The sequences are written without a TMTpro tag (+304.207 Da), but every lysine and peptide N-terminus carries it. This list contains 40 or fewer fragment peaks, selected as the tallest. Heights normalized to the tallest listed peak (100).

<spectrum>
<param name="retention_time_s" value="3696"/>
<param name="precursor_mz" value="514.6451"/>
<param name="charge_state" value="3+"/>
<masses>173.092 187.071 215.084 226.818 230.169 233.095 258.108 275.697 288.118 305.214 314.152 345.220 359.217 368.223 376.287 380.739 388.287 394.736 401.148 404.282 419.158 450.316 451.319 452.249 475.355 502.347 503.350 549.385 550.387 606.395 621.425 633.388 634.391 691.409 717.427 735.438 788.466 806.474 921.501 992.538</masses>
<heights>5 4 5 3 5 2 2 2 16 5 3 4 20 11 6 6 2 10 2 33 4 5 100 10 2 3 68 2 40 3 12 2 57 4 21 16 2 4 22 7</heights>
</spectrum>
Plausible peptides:
- VVMTADAVK (0.99)
Modified residues: only the fixed ones
Chemical formula: C56[13C]14H122N12[15N]4O19S
Precursor error: -0.6 ppm
Intensity explained: 82%
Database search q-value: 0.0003
Stretches of unproven order: none
Marked peaks: 451.319: y_1; 503.350: b_2; 634.391: b_3; 550.387: y_2; 404.282: b_1; 921.501: b_6; 717.427: b_4-18; 735.438: b_4; 288.118: int. TAD; 621.425: y_3; 992.538: b_7; 376.287: a_1; 215.084: int. MT-18; 305.214: intact tag; 173.092: int. TA; 187.071: int. AD; 419.158: int. MTAD; 806.474: b_5; 606.395: a_3; 475.355: a_2; 275.697: y_2^2; 233.095: int. MT; 258.108: int. ADA; 788.466: b_5-18

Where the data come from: Digestion: trypsin. Recorded on Orbitrap Fusion Lumos.